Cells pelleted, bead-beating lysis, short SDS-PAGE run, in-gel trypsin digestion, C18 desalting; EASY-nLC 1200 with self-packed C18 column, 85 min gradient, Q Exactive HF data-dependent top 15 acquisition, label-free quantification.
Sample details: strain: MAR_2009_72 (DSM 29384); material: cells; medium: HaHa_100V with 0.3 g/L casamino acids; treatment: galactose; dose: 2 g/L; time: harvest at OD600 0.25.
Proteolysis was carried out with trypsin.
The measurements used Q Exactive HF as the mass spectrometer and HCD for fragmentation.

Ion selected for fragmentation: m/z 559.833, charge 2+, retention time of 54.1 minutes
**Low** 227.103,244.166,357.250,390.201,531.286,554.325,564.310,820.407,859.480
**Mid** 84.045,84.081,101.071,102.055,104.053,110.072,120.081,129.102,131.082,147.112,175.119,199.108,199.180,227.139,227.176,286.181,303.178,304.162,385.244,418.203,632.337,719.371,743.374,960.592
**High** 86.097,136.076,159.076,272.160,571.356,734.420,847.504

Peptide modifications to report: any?
No modification to report.

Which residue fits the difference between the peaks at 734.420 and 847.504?
The spacing comes out at 113.084. That corresponds to leucine or isoleucine (L/I), residue mass 113.084.

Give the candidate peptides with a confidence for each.
SALLYPLSVR, 0.99

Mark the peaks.
ion	m/z
y(1)	175.119
y(5)	571.356
y(5)++	286.181
y(6)	734.420
y(7)	847.504
y(8)	960.592
b(2)	159.076
b(3)	272.160
b(4)	385.244
y(5)-NH3	554.325
a(2)	131.082
a(3)	244.166
a(4)	357.250
int(LL-CO)	199.180
int(LL)	227.176
Imm-L/I	86.097
Imm-Y	136.076

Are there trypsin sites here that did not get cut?
No missed cleavages.

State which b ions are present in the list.
b2, b3 and b4.

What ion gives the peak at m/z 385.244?
The ion b(4) gives the peak at m/z 385.244; it corresponds to the first 4 residues (SALL), charge 1+.

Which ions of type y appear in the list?
y1, y5, y6, y7 and y8.